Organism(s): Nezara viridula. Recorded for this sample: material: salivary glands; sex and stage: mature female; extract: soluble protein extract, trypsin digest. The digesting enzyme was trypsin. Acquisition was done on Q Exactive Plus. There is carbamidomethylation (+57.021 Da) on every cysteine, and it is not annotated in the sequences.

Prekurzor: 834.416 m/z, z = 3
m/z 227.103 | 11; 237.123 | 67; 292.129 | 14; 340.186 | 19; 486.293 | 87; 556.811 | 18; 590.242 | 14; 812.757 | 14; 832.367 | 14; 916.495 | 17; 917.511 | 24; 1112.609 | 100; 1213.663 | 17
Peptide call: TYDDLLEFYQTPVDTTLPLEK (prob. 60%)
Precursor neutral mass: 2500.226 Da
Assigned peaks: 237.123 [a2]; 292.129 [int YQ]; 340.186 [int PLE]; 486.293 [y4]; 556.811 [y10++]; 590.242 [b5-H2O]; 832.367 [b7-H2O]; 916.495 [y8]; 1112.609 [y10]; 1213.663 [y11]